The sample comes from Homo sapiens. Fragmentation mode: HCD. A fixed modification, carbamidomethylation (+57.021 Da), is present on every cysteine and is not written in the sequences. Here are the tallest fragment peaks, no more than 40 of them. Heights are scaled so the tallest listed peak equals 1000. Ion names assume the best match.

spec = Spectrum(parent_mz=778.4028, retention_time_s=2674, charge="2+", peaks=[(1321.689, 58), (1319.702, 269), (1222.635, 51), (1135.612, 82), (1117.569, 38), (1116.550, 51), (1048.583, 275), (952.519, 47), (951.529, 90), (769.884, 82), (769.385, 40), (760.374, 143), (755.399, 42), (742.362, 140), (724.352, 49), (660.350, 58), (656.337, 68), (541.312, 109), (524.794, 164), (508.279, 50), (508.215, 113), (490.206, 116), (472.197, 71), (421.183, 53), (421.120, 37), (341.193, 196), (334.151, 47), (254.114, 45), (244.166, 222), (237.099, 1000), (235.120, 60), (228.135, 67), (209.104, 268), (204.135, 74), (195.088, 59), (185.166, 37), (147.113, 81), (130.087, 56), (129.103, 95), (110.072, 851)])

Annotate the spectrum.
y1 +K at 147.113, y2 +G at 204.135, y3 +H at 341.193, y5 +TV at 541.312, y6 +D at 656.337, y7 +V at 755.399, y9 +PV at 951.529, y10 +P at 1048.583, y10++ at 524.794, y11 +S at 1135.612, y12 +S at 1222.635, y13 +P at 1319.702, y13++ at 660.350, b2 +(ac)-GH at 237.099, b3 +P at 334.151, b4 +S at 421.183, b5 +S at 508.215, y1-H2O at 129.103, y1-NH3 at 130.087, b5-H2O at 490.206, a2 at 209.104, precursor-H2O++ at 769.385, precursor-NH3++ at 769.884, int. HG at 195.088, int. HP at 235.120, int. PPVVD at 508.279, imm H at 110.072

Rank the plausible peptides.
(ac)-GHPSSPPVVDTVHGK
Conf.: 99%

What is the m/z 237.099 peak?
At m/z 237.099: b2, corresponding to the first 2 residues (GH), charge 1+.